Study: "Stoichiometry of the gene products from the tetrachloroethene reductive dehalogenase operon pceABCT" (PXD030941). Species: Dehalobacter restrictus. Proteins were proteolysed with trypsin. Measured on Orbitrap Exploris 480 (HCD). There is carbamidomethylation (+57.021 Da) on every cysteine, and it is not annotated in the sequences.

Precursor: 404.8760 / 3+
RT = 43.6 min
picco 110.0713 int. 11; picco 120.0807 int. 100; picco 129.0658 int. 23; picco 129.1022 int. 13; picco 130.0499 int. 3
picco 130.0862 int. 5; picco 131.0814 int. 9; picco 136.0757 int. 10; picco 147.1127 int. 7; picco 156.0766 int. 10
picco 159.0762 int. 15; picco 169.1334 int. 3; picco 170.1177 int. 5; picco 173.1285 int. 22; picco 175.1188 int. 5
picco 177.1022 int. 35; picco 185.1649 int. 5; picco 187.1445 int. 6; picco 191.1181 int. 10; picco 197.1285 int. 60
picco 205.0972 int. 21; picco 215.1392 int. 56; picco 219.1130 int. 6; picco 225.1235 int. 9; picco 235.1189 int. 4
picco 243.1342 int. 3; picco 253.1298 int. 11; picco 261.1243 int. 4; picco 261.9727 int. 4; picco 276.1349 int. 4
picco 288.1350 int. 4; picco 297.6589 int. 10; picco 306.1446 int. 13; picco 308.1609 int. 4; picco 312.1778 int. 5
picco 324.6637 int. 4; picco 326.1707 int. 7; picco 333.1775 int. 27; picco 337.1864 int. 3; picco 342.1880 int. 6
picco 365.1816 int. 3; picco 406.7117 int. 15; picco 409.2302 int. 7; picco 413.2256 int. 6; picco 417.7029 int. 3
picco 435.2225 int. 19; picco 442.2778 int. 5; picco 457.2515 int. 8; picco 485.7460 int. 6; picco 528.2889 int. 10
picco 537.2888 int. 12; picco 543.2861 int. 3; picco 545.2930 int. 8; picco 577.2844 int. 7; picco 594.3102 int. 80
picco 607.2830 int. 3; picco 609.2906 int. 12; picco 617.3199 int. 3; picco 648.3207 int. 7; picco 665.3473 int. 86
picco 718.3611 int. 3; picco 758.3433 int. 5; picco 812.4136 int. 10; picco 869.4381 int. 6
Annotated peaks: 156.0766: y1; 253.1298: y2; 409.2302: y3; 537.2888: y4; 594.3102: y5; 297.6589: y5++; 665.3473: y6; 333.1775: y6++; 812.4136: y7; 406.7117: y7++; 869.4381: y8; 435.2225: y8++; 485.7460: y9++; 243.1342: b2; 235.1189: y2-H2O; 577.2844: y5-NH3; 648.3207: y6-NH3; 324.6637: y6-NH3++; 225.1235: b2-H2O; 326.1707: b3-H2O; 215.1392: a2; 129.0658: int. AG; 131.0814: int. TG-CO; 159.0762: int. TG; 177.1022: int. GF-CO; 191.1181: int. FA-CO; 205.0972: int. GF; 219.1130: int. FA; 276.1349: int. GFA; 288.1350: int. TGF-H2O; 306.1446: int. TGF; 342.1880: int. GQR; 413.2256: int. AGQR; 110.0713: immonium H; 120.0807: immonium F
Peptide call: EITGFAGQRPH, 99%
Theoretical neutral mass: 1211.6047 Da
Cleavages seen: 9 of 10
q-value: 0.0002
Taxon: Dehalobacter restrictus
Measured neutral mass: 1211.606 Da
Cleavage: one end was not made by the enzyme